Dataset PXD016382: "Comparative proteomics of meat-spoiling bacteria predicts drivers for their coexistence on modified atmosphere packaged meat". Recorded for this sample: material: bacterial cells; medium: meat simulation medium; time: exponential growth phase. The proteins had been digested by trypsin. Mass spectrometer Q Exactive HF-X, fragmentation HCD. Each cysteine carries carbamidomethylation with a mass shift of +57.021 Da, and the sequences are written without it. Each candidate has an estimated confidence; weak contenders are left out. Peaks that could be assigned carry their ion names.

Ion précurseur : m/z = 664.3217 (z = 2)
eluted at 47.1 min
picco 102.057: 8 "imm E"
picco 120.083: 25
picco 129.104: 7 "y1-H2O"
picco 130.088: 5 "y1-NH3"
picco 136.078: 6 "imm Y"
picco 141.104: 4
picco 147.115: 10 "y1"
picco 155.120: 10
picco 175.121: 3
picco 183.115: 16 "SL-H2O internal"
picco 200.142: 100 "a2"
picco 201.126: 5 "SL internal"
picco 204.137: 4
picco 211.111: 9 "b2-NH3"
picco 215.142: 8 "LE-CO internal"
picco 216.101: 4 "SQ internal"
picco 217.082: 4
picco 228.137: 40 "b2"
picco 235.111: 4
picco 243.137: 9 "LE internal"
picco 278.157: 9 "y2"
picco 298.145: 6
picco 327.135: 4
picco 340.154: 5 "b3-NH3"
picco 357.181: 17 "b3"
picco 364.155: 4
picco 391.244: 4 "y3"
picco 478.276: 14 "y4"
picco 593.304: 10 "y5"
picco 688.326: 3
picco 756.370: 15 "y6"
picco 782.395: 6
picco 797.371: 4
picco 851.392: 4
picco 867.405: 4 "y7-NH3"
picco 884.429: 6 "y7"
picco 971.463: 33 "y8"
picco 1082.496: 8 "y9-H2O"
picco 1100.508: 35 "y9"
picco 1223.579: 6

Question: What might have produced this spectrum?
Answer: NLESQYDSLMK
Probability correct: 99%

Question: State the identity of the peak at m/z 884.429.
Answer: Identity of m/z 884.429: y7 - the last 7 residues (QYDSLMK), charge 1+.